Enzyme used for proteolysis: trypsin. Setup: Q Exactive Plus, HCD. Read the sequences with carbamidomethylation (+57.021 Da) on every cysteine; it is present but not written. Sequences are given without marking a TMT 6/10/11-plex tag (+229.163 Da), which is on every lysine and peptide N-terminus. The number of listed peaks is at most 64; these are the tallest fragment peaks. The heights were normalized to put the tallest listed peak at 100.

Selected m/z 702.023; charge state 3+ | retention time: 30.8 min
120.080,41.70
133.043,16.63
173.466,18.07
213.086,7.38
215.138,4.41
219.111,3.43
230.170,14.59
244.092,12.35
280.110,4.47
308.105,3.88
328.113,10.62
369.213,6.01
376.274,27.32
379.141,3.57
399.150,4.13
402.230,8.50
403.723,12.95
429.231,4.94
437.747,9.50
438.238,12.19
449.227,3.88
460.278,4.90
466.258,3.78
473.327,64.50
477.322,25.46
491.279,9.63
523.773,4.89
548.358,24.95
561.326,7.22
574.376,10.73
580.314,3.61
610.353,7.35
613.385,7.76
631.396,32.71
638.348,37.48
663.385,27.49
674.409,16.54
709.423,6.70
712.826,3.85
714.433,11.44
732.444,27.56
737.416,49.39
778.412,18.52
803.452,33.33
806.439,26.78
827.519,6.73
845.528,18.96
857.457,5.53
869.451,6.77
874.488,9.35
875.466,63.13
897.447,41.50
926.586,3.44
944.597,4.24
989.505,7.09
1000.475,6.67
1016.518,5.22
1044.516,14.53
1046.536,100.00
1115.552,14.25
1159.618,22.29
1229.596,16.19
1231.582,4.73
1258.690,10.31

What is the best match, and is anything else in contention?
GFGFVCFANPDDATK (confidence 0.99)

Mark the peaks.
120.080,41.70 [Imm-F]
133.043,16.63 [Imm-C(cam)]
173.466,18.07 [n/a]
213.086,7.38 [int PD]
215.138,4.41 [n/a]
219.111,3.43 [int FA]
230.170,14.59 [whole tag]
244.092,12.35 [n/a]
280.110,4.47 [int CF-CO]
308.105,3.88 [int CF]
328.113,10.62 [int PDD]
369.213,6.01 [n/a]
376.274,27.32 [y1]
379.141,3.57 [int CFA]
399.150,4.13 [int PDDA]
402.230,8.50 [n/a]
403.723,12.95 [n/a]
429.231,4.94 [y6-H2O++]
437.747,9.50 [n/a]
438.238,12.19 [y6++]
449.227,3.88 [n/a]
460.278,4.90 [n/a]
466.258,3.78 [n/a]
473.327,64.50 [n/a]
477.322,25.46 [y2]
491.279,9.63 [b3]
523.773,4.89 [n/a]
548.358,24.95 [y3]
561.326,7.22 [n/a]
574.376,10.73 [n/a]
580.314,3.61 [n/a]
610.353,7.35 [a4]
613.385,7.76 [n/a]
631.396,32.71 [n/a]
638.348,37.48 [b4]
663.385,27.49 [y4]
674.409,16.54 [n/a]
709.423,6.70 [a5]
712.826,3.85 [n/a]
714.433,11.44 [n/a]
732.444,27.56 [n/a]
737.416,49.39 [b5]
778.412,18.52 [y5]
803.452,33.33 [n/a]
806.439,26.78 [n/a]
827.519,6.73 [n/a]
845.528,18.96 [n/a]
857.457,5.53 [y6-H2O]
869.451,6.77 [a6]
874.488,9.35 [n/a]
875.466,63.13 [y6]
897.447,41.50 [b6]
926.586,3.44 [n/a]
944.597,4.24 [n/a]
989.505,7.09 [y7]
1000.475,6.67 [n/a]
1016.518,5.22 [a7]
1044.516,14.53 [b7]
1046.536,100.00 [n/a]
1115.552,14.25 [b8]
1159.618,22.29 [n/a]
1229.596,16.19 [b9]
1231.582,4.73 [n/a]
1258.690,10.31 [n/a]
Probable co-eluting peptide: VMTLEAGDIVLTGTPK, 3+, precursor 701.74. Ions: 460.278 [b2]; 473.327 [y2]; 561.326 [b3]; 574.376 [y3]; 631.396 [y4]; 674.409 [b4]; 732.444 [y5]; 803.452 [b5]; 845.528 [y6]; 874.488 [b6]; 944.597 [y7]; 1046.536 [b8]; 1159.618 [b9]; 1258.690 [b10]